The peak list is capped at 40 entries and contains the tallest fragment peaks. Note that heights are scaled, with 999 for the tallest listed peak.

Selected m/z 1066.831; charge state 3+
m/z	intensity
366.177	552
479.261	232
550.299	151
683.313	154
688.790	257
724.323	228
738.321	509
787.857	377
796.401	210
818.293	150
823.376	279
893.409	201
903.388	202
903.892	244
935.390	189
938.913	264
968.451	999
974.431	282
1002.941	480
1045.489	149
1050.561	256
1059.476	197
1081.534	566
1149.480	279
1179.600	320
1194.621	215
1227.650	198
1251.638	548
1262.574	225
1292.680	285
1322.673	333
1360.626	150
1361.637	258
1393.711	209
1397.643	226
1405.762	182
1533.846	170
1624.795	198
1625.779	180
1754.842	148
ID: IDHIAGDEDHTDGVVAC[Carbamidomethyl]AAGLIGDLC[Carbamidomethyl]TAFGK
Confidence in the match: 99%
Chemical formula: C135H212N38O48S2
Monoisotopic mass: 3197.4758 Da
Cleavages seen: 15 of 30
Protein: Importin subunit beta-1 (KPNB1, Q14974)
Protein positions: 801-831
Taxon: Homo sapiens
Measured neutral mass: 3197.471 Da
What each peak is: 968.451 y9; 1081.534 y10; 366.177 b3; 1251.638 y12; 738.321 b14 2+; 1002.941 b20 2+; 787.857 b15 2+; 1322.673 y13; 974.431 b19 2+; 823.376 b16 2+; 938.913 b18 2+; 688.790 b13 2+; 903.892 b17 2+ 13C; 479.261 b4; 1194.621 y11; 796.401 y7; 1393.711 y14; 903.388 b17 2+; 893.409 y8-H2O; 1624.795 y16; 1059.476 b21 2+; 683.313 y6; 550.299 b5; 1360.626 y27 2+

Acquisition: Material from Homo sapiens was analysed. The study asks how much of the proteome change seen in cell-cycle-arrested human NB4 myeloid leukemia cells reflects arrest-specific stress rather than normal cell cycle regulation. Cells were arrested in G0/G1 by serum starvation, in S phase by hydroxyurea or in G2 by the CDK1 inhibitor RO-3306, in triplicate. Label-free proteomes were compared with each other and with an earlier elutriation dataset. The sample: strain: NB4; material: cells; medium: RPMI-1640; method: label-free nanoLC-MS/MS, Q Exactive, Top10 HCD. Precursor fragmentation: HCD.